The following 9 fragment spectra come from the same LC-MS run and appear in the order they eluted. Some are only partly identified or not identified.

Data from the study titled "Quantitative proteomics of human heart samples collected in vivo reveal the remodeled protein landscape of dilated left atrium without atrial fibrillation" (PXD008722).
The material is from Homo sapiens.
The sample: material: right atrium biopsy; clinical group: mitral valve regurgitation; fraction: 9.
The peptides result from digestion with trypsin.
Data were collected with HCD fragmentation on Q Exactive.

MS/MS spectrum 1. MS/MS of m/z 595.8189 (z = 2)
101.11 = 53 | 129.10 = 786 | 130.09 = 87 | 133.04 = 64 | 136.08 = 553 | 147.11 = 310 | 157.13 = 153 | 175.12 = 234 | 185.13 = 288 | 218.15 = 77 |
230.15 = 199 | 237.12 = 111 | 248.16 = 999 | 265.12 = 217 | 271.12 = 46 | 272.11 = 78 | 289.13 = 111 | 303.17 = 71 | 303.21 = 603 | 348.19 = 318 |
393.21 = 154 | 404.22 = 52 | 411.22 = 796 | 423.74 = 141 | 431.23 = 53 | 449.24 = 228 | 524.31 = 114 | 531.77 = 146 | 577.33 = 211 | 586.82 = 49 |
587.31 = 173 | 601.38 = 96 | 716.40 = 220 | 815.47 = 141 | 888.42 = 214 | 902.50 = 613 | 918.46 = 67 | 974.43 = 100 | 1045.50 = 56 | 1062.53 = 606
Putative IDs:
1) KC[Carbamidomethyl]SVN[Deamidated]LANKR 50%
2) KC[Carbamidomethyl]SVNLAN[Deamidated]KR 50%
The fragments leave the site open.
Peak labels (best match): 101.11 [a1], 133.04 [immonium C(cam)], 175.12 [y1], 271.12 [b2-H2O], 272.11 [b2-NH3], 289.13 [b2], 303.21 [y2], 531.77 [y9++], 586.82 [precursor-H2O++], 587.31 [precursor-NH3++], 601.38 [y5], 716.40 [y6], 815.47 [y7], 888.42 [b8], 902.50 [y8], 1045.50 [y9-NH3], 1062.53 [y9]

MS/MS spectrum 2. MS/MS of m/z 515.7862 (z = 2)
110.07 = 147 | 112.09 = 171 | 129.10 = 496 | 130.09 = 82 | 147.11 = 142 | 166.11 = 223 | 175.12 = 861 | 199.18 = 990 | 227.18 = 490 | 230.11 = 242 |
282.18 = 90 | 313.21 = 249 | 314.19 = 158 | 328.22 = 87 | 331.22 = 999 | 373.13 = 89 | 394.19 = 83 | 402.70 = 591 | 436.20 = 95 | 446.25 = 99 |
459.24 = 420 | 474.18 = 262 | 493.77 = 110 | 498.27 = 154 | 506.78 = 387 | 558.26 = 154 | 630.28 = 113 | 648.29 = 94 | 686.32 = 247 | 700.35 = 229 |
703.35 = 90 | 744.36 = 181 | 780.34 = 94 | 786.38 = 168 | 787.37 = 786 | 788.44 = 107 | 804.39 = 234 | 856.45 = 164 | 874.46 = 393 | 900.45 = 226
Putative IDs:
1) LLTQEN[Deamidated]RR 99%
Peak labels: 112.09 [immonium R-NH3], 175.12 [y1], 199.18 [a2], 227.18 [b2], 230.11 [internal-TQ], 313.21 [y2-H2O], 314.19 [y2-NH3], 328.22 [b3], 331.22 [y2], 373.13 [internal-QEN[Deamidated]], 394.19 [y6-NH3++], 402.70 [y6++], 446.25 [y3], 459.24 [y7++], 474.18 [internal-TQEN[Deamidated]], 506.78 [precursor-H2O++], 558.26 [y4-NH3], 686.32 [y5-NH3], 700.35 [b6], 703.35 [y5], 786.38 [y6-H2O], 787.37 [y6-NH3], 804.39 [y6], 856.45 [b7], 900.45 [y7-NH3]

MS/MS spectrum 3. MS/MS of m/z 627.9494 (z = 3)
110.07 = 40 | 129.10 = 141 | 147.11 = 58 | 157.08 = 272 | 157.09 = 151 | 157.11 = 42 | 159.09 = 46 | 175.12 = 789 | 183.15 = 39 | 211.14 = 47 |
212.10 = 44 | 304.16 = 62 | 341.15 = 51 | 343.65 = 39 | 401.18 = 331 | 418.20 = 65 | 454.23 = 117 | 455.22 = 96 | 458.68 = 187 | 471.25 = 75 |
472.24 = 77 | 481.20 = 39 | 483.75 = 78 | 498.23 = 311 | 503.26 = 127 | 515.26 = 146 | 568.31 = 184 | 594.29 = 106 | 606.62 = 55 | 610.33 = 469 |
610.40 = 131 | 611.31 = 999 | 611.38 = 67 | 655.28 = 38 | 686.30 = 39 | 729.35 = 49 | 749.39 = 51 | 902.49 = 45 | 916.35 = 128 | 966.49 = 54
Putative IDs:
1) N[Deamidated]DGHYRGDPNWFM[Oxidation]KK 45%
2) N[Deamidated]DGHYRGDPNW[Oxidation]FMKK 10%
The fragments leave the site open.
Peak labels (best match): 110.07 [immonium H], 129.10 [y1-H2O], 147.11 [y1], 159.09 [immonium W], 458.68 [b8++], 483.75 [y7++], 606.62 [precursor-CH4SO+++], 729.35 [y11++], 902.49 [y7-CH4SO], 916.35 [b8], 966.49 [y7]

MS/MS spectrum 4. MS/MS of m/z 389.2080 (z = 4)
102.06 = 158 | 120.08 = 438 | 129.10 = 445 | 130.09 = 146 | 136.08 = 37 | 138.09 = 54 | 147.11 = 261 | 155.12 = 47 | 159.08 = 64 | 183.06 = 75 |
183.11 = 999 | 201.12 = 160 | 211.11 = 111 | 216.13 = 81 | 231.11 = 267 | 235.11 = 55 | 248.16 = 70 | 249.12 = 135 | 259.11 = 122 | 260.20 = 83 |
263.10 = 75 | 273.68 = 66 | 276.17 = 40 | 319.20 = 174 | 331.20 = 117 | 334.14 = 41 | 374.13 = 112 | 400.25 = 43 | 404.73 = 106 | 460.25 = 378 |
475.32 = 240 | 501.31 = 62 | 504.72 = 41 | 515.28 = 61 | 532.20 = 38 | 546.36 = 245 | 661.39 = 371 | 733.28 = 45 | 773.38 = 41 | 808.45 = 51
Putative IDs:
1) FKMADKDGDLIATK selected as M+1 90%
Peak labels: 120.08 [immonium F], 129.10 [y1-H2O], 130.09 [y1-NH3], 147.11 [y1], 231.11 [b4-NH3++], 248.16 [y2], 276.17 [b2], 319.20 [y3], 504.72 [b9++]

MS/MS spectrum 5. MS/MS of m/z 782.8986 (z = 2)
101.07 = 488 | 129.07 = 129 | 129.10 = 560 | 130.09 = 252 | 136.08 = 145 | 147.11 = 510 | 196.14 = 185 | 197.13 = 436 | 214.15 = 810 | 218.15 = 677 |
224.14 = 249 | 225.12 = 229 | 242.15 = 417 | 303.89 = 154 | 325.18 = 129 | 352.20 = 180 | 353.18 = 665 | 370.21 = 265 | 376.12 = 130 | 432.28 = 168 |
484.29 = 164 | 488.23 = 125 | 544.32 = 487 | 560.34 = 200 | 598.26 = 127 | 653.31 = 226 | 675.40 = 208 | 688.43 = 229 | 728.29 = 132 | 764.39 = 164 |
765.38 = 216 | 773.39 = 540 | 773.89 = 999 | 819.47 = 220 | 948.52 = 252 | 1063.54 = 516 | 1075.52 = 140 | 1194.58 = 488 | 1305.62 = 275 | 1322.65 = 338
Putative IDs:
1) QLQMDEMKQTIAK selected as M+1 99%
Peak labels: 101.07 [a1], 129.10 [y1-H2O], 130.09 [y1-NH3], 147.11 [y1], 214.15 [a2], 218.15 [y2], 224.14 [b2-H2O], 225.12 [b2-NH3], 242.15 [b2], 352.20 [b3-H2O], 353.18 [b3-NH3], 370.21 [b3], 376.12 [internal-MDE], 432.28 [y4], 560.34 [y5], 598.26 [b5-H2O], 653.31 [y11-NH3++], 688.43 [y6], 728.29 [b6-NH3], 773.39 [precursor-H2O++], 773.89 [precursor-NH3++], 819.47 [y7], 948.52 [y8], 1063.54 [y9], 1194.58 [y10], 1305.62 [y11-NH3], 1322.65 [y11]

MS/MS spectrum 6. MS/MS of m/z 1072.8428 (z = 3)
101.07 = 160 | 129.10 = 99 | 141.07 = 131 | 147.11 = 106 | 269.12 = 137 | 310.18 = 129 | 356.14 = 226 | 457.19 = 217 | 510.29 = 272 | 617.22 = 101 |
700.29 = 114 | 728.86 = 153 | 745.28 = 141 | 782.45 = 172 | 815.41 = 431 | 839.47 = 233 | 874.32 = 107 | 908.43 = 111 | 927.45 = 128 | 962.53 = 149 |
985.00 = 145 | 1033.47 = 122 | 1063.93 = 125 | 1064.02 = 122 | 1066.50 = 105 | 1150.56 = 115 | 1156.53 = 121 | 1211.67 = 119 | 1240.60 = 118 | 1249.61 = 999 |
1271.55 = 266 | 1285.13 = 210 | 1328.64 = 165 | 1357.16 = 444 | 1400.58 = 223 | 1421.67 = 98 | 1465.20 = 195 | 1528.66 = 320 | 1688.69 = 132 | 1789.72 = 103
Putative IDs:
1) GTQSEGSAPTAMEGQSEQEVATSLGPPSRTPK selected as M+1 90%
Peak labels: 101.07 [immonium Q], 129.10 [y1-H2O], 141.07 [b2-H2O], 147.11 [y1], 269.12 [b3-H2O], 700.29 [b8-H2O], 782.45 [y7], 839.47 [y8], 985.00 [y19++], 1066.50 [precursor-H2O+++], 1150.56 [y22++], 1211.67 [y12], 1240.60 [y24-H2O++], 1249.61 [y24++], 1285.13 [y25++], 1328.64 [y26++], 1357.16 [y27++], 1421.67 [y28++], 1465.20 [y29++]

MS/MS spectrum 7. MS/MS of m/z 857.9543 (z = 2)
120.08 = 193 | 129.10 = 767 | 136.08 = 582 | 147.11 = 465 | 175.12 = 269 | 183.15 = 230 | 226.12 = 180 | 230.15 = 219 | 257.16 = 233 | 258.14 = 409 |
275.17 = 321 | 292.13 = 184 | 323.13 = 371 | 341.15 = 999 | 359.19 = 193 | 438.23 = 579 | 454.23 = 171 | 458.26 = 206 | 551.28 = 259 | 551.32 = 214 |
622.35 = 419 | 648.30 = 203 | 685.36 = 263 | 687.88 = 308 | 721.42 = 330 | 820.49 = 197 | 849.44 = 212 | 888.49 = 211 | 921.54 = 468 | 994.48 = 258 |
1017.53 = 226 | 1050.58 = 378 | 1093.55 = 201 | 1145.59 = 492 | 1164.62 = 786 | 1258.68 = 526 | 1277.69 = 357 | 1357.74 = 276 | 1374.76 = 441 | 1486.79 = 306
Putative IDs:
1) N[Ammonia-loss]KDPLNETVVALYQK 75%
Peak labels: 129.10 [y1-H2O], 136.08 [immonium Y], 147.11 [y1], 226.12 [b2], 257.16 [y2-H2O], 258.14 [y2-NH3], 275.17 [y2], 292.13 [internal-YQ], 323.13 [b3-H2O], 341.15 [b3], 438.23 [y3], 454.23 [internal-PLNE], 551.28 [b5], 622.35 [y5], 648.30 [b6-NH3], 687.88 [y12++], 721.42 [y6], 820.49 [y7], 849.44 [precursor-NH3++], 921.54 [y8], 994.48 [b9], 1050.58 [y9], 1093.55 [b10], 1164.62 [y10], 1357.74 [y12-NH3], 1374.76 [y12]

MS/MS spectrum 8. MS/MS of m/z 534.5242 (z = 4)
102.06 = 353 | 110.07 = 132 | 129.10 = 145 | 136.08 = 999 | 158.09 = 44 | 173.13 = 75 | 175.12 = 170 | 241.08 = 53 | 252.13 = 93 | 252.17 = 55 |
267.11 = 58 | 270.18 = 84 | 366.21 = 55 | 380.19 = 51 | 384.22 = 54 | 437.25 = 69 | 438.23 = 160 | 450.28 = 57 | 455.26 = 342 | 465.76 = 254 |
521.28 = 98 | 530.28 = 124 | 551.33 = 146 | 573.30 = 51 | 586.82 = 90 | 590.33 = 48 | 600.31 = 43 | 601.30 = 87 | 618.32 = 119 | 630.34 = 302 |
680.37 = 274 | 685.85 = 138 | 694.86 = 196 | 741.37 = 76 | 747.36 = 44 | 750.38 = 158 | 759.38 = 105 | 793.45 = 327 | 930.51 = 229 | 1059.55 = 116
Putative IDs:
1) [Formyl]-LKNAYEESLEHLETFKR 90%
Peak labels: 102.06 [immonium E], 110.07 [immonium H], 136.08 [immonium Y], 158.09 [y1-NH3], 175.12 [y1], 252.17 [b2-H2O], 267.11 [internal-EH], 270.18 [b2], 366.21 [b3-H2O], 380.19 [internal-LEH], 384.22 [b3], 437.25 [b4-H2O], 438.23 [b4-NH3], 450.28 [y3], 455.26 [b4], 465.76 [y7++], 521.28 [y8-H2O++], 530.28 [y8++], 551.33 [y4], 586.82 [y9++], 590.33 [a5], 600.31 [b5-H2O], 601.30 [b5-NH3], 618.32 [b5], 630.34 [y10++], 680.37 [y5], 685.85 [y11-H2O++], 694.86 [y11++], 747.36 [b6], 750.38 [y12-H2O++], 759.38 [y12++], 793.45 [y6], 930.51 [y7], 1059.55 [y8]

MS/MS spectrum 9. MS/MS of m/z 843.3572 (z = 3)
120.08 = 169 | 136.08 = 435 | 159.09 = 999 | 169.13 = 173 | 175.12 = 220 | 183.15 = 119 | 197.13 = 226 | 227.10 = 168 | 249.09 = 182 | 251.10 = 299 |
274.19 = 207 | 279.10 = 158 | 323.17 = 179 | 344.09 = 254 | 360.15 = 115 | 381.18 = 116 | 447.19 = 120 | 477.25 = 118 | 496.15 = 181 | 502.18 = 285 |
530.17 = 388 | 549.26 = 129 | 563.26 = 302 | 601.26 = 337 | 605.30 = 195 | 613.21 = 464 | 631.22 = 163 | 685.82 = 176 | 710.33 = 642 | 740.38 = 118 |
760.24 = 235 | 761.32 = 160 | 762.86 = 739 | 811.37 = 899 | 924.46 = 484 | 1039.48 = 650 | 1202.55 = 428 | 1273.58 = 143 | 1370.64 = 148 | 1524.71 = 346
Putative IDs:
1) C[Pyro-carbamidomethyl]EAWTM[Oxidation]PEPGPAYDLTFC[Carbamidomethyl]EVR 70%
Peak labels: 120.08 [immonium F], 136.08 [immonium Y], 159.09 [immonium W], 175.12 [y1], 227.10 [internal-PE], 249.09 [internal-TM[Oxidation]], 251.10 [internal-YD-CO], 274.19 [y2], 279.10 [internal-YD], 323.17 [internal-PGPA], 344.09 [b3], 381.18 [internal-PEPG], 447.19 [internal-PAYD], 502.18 [a4], 530.17 [b4], 549.26 [internal-PEPGPA], 563.26 [y4], 601.26 [internal-PGPAYD], 613.21 [b5-H2O], 631.22 [b5], 685.82 [y11++], 710.33 [y5], 760.24 [b6-H2O], 762.86 [y13++], 811.37 [y6], 924.46 [y7], 1039.48 [y8], 1202.55 [y9], 1273.58 [y10], 1370.64 [y11], 1524.71 [y13]